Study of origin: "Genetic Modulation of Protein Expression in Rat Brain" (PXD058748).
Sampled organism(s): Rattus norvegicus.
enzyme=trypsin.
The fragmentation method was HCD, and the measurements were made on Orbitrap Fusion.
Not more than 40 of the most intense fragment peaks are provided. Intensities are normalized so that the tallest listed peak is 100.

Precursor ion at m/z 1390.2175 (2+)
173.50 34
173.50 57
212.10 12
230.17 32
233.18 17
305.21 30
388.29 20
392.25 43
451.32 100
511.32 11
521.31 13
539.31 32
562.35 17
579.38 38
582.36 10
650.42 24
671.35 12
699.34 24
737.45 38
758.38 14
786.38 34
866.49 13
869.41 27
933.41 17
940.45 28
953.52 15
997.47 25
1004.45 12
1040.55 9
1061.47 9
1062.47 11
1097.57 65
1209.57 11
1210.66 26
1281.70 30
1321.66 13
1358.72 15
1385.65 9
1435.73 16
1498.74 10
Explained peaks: 451.32 is y(1) | 579.38 is y(2) | 650.42 is y(3) | 737.45 is y(4) | 866.49 is y(5) | 953.52 is y(6) | 1040.55 is y(7) | 1097.57 is y(8) | 1210.66 is y(9) | 1281.70 is y(10) | 392.25 is b(1) | 539.31 is b(2) | 699.34 is b(3) | 786.38 is b(4) | 933.41 is b(5) | 1004.45 is b(6) | 1061.47 is b(7) | 1385.65 is b(10) | 1498.74 is b(11) | 562.35 is y(2)-NH3 | 521.31 is b(2)-H2O | 869.41 is b(5)-CH4SO | 940.45 is b(6)-CH4SO | 997.47 is b(7)-CH4SO | 1321.66 is b(10)-CH4SO | 511.32 is a(2) | 671.35 is a(3) | 758.38 is a(4) | 212.10 is internal PN | 305.21 is cleaved tag | 1062.47 is b(7) iso1
Leading candidate: (+304.21)-SFC(+57.02)SM(+15.99)AGPNLIAIGSSESAQK(+304.21) (prob. 99%)
Modified residues: a TMTpro tag on the N-terminus, carbamidomethylation on C3, oxidation on M5 and a TMTpro tag on K21
Elemental formula: C106[13C]14H197N27[15N]4O39S2
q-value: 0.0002